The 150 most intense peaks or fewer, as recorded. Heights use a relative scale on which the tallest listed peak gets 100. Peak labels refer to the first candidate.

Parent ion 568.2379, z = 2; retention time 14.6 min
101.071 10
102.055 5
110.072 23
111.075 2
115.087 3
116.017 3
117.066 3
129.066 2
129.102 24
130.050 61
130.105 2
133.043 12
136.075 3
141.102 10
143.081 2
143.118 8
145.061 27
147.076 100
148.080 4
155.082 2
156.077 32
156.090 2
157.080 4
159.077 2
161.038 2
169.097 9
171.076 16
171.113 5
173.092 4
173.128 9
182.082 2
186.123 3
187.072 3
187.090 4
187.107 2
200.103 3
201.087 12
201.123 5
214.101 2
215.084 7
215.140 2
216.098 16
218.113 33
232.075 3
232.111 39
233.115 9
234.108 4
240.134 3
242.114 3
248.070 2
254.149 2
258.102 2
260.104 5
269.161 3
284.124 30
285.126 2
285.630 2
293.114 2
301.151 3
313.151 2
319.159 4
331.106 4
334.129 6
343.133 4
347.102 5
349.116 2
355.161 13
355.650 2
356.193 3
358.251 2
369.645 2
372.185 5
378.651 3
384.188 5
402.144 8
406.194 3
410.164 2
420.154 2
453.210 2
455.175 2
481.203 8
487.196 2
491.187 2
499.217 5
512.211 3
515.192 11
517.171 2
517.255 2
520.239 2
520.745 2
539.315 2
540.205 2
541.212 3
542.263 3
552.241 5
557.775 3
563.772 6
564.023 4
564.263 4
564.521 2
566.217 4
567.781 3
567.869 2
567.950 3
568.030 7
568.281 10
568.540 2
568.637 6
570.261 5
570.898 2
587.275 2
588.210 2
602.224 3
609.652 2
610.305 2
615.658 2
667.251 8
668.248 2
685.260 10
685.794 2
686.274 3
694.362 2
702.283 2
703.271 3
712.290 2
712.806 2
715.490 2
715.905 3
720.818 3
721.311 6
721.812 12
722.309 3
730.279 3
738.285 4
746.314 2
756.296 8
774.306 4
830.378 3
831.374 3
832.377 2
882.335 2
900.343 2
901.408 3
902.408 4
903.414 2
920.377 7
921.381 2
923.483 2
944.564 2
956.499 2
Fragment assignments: y1+ = 147.076 | y2+ = 218.113 | y3+ = 319.159 | y4+ = 406.194 | y9+ = 920.377 | b2+ = 145.061 | b3+ = 216.098 | b4+ = 313.151 | b5+ = 384.188 | b6+ = 499.217 | b8+ = 730.279 | y1-H2O+ = 129.066 | y1-NH3+ = 130.050 | y2-H2O+ = 200.103 | y2-NH3+ = 201.087 | y3-H2O+ = 301.151 | b6-H2O+ = 481.203 | b7-H2O+ = 552.241 | b10-H2O+ = 900.343 | a2+ = 117.066 | a5+ = 356.193 | a8+ = 702.283 | int(APA) = 240.134 | int(PAD) = 284.124 | int(C[+57.0215]ST-H2O) = 331.106 | int(DAC[+57.0215]) = 347.102 | int(C[+57.0215]ST) = 349.116 | int(APAD) = 355.161 | int(AC[+57.0215]ST) = 420.154 | int(PADAC[+57.0215]) = 515.192 | int(PADAC[+57.0215]S) = 602.224 | imm. Q = 101.071 | imm. C(cam) = 133.043 | y1+ iso1 = 148.080 | int(PAD) iso1 = 285.126 | y9+ iso1 = 921.381
Candidate: SGAPADAC[+57.0215]STAQ
Match confidence: 99%
Modifications: carbamidomethylation on C8
Formula: C43H70N14O20S
Matched intensity: 44%
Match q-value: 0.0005
Source protein: N-acylneuraminate cytidylyltransferase (CMAS, Q8NFW8)
Location: 387-398
Organism: Homo sapiens
Specificity: one end was not made by the enzyme

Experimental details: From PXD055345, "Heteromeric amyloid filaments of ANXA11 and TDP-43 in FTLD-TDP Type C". Sample: Homo sapiens. Sarkosyl-insoluble filaments were extracted from cortex of individuals with FTLD-TDP Type C and analysed by chymotryptic peptide mass spectrometry. The aim was to identify the proteins that make up the filaments, including ANXA11 together with TDP-43. Runs are STAGE-tip peptide fractions from two individuals. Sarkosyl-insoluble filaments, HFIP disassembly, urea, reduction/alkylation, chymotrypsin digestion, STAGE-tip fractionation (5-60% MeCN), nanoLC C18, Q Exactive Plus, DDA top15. Experimental condition: material: prefrontal cortex, sarkosyl-insoluble filament extract; clinical group: FTLD-TDP type C; extract: sarkosyl-insoluble, chymotrypsin digest; fraction: 1. Cleavage enzyme: chymotrypsin. Acquisition details: instrument Q Exactive Plus, fragmentation HCD.